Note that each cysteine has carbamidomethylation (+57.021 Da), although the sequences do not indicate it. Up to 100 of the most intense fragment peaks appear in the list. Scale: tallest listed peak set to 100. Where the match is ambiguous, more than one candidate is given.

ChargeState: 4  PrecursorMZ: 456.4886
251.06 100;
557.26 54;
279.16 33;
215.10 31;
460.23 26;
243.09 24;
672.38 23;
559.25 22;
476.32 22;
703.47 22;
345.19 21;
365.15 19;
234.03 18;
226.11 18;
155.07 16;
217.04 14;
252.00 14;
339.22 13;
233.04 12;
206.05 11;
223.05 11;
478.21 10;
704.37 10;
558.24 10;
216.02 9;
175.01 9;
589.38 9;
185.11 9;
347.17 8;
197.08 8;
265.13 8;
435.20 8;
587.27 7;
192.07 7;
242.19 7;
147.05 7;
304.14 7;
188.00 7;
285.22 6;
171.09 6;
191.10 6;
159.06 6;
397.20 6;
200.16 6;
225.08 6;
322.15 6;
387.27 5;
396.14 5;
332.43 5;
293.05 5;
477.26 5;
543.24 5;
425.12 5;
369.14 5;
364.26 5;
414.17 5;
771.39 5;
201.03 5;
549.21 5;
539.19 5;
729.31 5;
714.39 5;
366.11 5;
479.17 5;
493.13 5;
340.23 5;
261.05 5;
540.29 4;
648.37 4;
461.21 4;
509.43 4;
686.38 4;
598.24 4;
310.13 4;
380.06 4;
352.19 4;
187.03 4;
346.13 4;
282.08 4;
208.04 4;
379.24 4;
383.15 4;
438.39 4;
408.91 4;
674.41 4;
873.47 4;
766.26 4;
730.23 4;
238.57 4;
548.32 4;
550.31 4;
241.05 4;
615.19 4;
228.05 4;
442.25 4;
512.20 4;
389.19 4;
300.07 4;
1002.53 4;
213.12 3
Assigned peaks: 155.07 is y1+ +K(+8.01) | 226.11 is y2+ +A | 339.22 is y3+ +L | 476.32 is y4+ +H | 589.38 is y5+ +I | 703.47 is y6+ +N | 873.47 is y8+ +GI | 1002.53 is y9+ +E | 279.16 is b2+ +DY | 197.08 is b3++ +N | 261.05 is b2-H2O+ | 512.20 is b4-NH3+ | 251.06 is a2+ | 365.15 is a3+ | 557.26 is b14+++ or y10-H2O++ | 477.26 is y4+ 13C | 704.37 is y6+ 13C
Top candidate: DYNK(+8.01)YEEGINIHLAK(+8.01) (secure)
Modified residues: a heavy SILAC label on K4 and a heavy SILAC label on K15; Elemental formula: C69[13C]12H123N17[15N]4O26; Monoisotopic mass: 1821.9232 Da; Mass error: +1.1 ppm; Matched intensity: 36%; Cleavages seen: 10 of 14; From protein: Cleavage stimulation factor subunit 3 (CSTF3, Q12996); Protein positions: 189-203; Organism: Homo sapiens; Residues the ladder does not order: D1-Y2, K4-E6, G8-I9

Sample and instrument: Derived from Homo sapiens. The experiment used Orbitrap Fusion as its mass spectrometer. Fragment masses are of low resolution, good to about 0.5 m/z.